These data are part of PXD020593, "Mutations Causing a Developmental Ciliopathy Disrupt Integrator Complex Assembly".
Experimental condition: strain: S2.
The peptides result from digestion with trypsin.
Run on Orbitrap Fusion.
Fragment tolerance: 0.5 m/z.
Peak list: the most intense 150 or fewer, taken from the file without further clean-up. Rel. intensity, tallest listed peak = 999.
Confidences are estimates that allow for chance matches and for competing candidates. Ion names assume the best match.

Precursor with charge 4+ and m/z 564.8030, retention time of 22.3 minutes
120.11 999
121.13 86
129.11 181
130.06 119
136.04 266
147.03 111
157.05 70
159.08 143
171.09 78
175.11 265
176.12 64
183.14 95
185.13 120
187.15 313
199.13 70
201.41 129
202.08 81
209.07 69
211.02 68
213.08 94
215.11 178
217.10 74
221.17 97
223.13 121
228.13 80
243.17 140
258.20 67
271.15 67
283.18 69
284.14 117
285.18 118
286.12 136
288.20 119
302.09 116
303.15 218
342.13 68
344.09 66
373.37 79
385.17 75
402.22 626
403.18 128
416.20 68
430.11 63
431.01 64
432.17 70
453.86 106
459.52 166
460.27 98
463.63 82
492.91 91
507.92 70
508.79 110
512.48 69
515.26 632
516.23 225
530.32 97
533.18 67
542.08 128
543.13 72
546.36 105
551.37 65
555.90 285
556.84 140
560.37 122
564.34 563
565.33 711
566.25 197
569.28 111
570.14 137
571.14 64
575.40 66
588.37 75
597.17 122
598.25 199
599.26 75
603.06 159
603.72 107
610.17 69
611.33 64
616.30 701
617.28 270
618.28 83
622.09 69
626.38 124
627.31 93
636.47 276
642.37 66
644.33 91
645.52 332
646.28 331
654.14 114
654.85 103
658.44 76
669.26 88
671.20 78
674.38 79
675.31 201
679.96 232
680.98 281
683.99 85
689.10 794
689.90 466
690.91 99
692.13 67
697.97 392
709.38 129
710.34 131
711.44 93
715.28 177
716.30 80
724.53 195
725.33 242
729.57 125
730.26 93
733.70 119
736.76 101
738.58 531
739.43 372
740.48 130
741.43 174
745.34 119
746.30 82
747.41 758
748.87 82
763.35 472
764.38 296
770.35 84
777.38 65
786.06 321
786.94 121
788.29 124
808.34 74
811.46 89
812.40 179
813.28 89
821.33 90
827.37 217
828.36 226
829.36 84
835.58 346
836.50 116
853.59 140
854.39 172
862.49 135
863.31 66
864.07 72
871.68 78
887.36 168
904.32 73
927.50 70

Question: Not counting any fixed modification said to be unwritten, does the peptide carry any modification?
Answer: The answer is no.

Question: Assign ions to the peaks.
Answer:
175.11 → y1+
303.15 → y2+
402.22 → y3+
515.26 → y4+
616.30 → y5+
763.35 → y6+
862.49 → y7+
658.44 → y12++
786.06 → y14++
835.58 → y15++
697.97 → b13++
747.41 → b14++
157.05 → y1-H2O+
286.12 → y2-NH3+
385.17 → y3-NH3+
745.34 → y6-H2O+
570.14 → b5-NH3+
669.26 → b6-NH3+
120.11 → imm(F)
136.04 → imm(Y)
403.18 → y3+ 13C
516.23 → y4+ 13C
571.14 → b5-NH3+ 13C
617.28 → y5+ 13C
764.38 → y6+ 13C
863.31 → y7+ 13C

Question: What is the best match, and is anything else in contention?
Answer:
#1 QSYAHVVRPPGDSVFTLVQR | 99%

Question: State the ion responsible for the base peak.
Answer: m/z 120.11 is labelled imm(F), which refers to the immonium ion of phenylalanine.